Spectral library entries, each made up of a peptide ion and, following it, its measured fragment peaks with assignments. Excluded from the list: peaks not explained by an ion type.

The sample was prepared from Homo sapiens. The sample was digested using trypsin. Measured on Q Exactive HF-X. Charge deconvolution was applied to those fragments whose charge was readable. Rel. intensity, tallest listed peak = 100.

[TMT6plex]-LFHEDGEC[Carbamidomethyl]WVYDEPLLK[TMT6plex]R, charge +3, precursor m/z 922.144
(2764.424, 38) precursor
(2422.175, 5) y17
(2275.108, 7) y16
(2138.047, 5) y15
(1893.980, 11) y13
(1780.787, 7) b12
(1707.911, 8) y11
(1547.881, 9) y10
(1403.629, 9) b9
(1375.634, 14) a9
(1361.802, 14) y9
(1262.734, 34) y8
(1245.707, 5) y8-NH3
(1217.550, 48) b8
(1189.554, 22) a8
(1099.670, 17) y7
(1057.519, 45) b7
(1029.524, 15) a7
(984.643, 77) y6
(967.624, 5) y6-NH3
(966.633, 15) y6-H2O
(928.475, 18) b6
(871.454, 33) b5
(855.600, 88) y5
(838.574, 14) y5-NH3
(756.427, 15) b4
(645.463, 6) y3
(628.435, 5) y3-NH3
(627.383, 23) b3
(599.389, 9) a3
(532.379, 6) y2
(515.352, 6) y2-NH3
(490.324, 32) b2
(462.329, 7) a2
(414.178, 5) int. FHE
(347.103, 6) int. GEC[Carbamidomethyl]
(343.255, 42) b1
(315.260, 24) a1
(285.136, 13) int. FH
(267.108, 9) int. HE
(257.141, 5) int. FH-CO
(230.171, 100) cleaved tag
(175.120, 35) y1
(159.092, 26) immonium W
(136.076, 10) immonium Y
(133.043, 10) immonium C(cam)
(120.081, 8) immonium F
(110.072, 29) immonium H
Assignment confidence: 0.99

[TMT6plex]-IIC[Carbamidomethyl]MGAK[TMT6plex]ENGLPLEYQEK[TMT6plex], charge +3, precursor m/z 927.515
(2780.539, 38) precursor
(2438.289, 7) y17
(2325.203, 7) y16
(2165.181, 3) y15
(2034.135, 4) y14
(1985.104, 7) b14
(1645.922, 30) b11
(1617.927, 37) a11
(1532.838, 41) b10
(1504.843, 5) a10
(1475.816, 15) b9
(1361.773, 8) b8
(1333.777, 4) a8
(1232.732, 9) b7
(1204.735, 3) a7
(1135.624, 40) y7
(1038.570, 4) y6
(925.486, 9) y5
(875.472, 4) b6
(804.431, 5) b5
(796.443, 17) y4
(747.412, 4) b4
(633.379, 12) y3
(616.374, 6) b3
(505.320, 17) y2
(456.340, 14) b2
(376.277, 30) y1
(343.255, 34) b1
(340.188, 8) int. PLE
(315.260, 22) a1
(230.171, 100) cleaved tag
(211.145, 6) int. LP
(183.150, 7) int. LP-CO
(136.076, 4) immonium Y
Assignment confidence: 0.99

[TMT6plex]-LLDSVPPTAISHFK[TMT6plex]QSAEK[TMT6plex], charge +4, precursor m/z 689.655
(1999.144, 42) y14
(1981.133, 3) y14-H2O
(1902.091, 59) y13
(1884.078, 9) y13-H2O
(1805.038, 22) y12
(1787.025, 6) y12-H2O
(1703.990, 19) y11
(1632.953, 17) y10
(1519.868, 52) y9
(1501.856, 6) y9-H2O
(1432.836, 36) y8
(1295.777, 39) y7
(1148.707, 24) y6
(791.449, 9) y5
(757.468, 67) b5
(739.458, 14) b5-H2O
(729.473, 32) a5
(663.390, 13) y4
(658.399, 100) b4
(640.389, 23) b4-H2O
(630.404, 9) a4
(576.357, 7) y3
(571.367, 64) b3
(505.318, 6) y2
(480.283, 5) int. PPTAI
(456.340, 12) b2
(376.277, 19) y1
(367.199, 13) int. PPTA
(343.255, 16) b1
(315.260, 7) a1
(296.161, 10) int. PPT
(278.151, 10) int. PPT-H2O
(270.146, 9) int. PTA
(252.135, 9) int. PTA-H2O
(230.171, 53) cleaved tag
(225.099, 5) int. SH
(199.108, 3) int. PT
(195.113, 4) int. PP
(181.098, 4) int. PT-H2O
(171.113, 4) int. PT-CO
(120.081, 14) immonium F
(110.072, 20) immonium H
Assignment confidence: 0.99

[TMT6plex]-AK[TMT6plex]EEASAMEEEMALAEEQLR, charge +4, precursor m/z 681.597
(1663.830, 53) b11
(1635.832, 7) a11
(1534.787, 43) b10
(1405.746, 46) b9
(1276.702, 30) b8
(1145.661, 44) b7
(1117.665, 10) a7
(1074.624, 18) b6
(929.509, 9) y8
(858.471, 14) y7
(745.386, 26) y6
(674.350, 17) y5
(545.306, 9) y4
(288.204, 9) y2
(230.171, 100) cleaved tag
(175.120, 32) y1
(104.053, 25) immonium M
(102.055, 33) immonium E
(101.071, 7) immonium Q
Assignment confidence: 0.99